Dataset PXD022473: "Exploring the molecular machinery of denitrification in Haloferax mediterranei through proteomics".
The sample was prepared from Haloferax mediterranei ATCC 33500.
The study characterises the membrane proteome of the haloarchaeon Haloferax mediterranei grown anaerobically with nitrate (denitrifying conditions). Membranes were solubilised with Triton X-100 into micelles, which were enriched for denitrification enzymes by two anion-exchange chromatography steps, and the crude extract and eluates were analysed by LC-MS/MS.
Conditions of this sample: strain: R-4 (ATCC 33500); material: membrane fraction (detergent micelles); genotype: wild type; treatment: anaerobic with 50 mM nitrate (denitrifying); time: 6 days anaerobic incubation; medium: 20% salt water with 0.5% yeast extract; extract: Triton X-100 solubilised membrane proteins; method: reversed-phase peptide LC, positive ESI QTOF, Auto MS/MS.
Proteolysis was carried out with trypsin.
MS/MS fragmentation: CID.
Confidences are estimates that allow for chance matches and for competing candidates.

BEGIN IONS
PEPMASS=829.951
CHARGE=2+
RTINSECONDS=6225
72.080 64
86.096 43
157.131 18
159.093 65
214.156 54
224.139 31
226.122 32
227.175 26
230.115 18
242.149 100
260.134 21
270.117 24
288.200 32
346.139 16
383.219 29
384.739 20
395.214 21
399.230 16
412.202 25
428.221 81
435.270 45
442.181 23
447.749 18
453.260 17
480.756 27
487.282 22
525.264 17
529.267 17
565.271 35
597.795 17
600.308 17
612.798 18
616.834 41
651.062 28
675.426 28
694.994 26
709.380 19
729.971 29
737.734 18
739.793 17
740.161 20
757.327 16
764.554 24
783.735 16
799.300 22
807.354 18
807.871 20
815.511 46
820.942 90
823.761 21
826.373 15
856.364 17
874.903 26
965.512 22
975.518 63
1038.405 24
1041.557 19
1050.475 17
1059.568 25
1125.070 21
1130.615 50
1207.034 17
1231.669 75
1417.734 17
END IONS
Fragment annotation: 288.200 y2, 435.270 y3, 815.511 y7, 1059.568 y9, 1130.615 y10, 1231.669 y11, 1417.734 y12, 709.380 y12++, 242.149 b2, 428.221 b3, 529.267 b4, 600.308 b5, 1041.557 y9-H2O, 224.139 b2-H2O, 826.373 b7-H2O, 214.156 a2, 820.942 parent-H2O++, 227.175 int. LL, 86.096 Imm-L/I, 159.093 Imm-W
Hits:
1. QLWTADEGPLLFIR	99%
Bond coverage: 7 of 13
Protein match: Signal peptidase (sec11, I3R0I7)
Position in protein: 26-39
Species: Haloferax mediterranei
Measured neutral mass: 1657.887 Da
Residues the ladder does not order: Q1-L2, D6-E7, G8-L11, I13-R14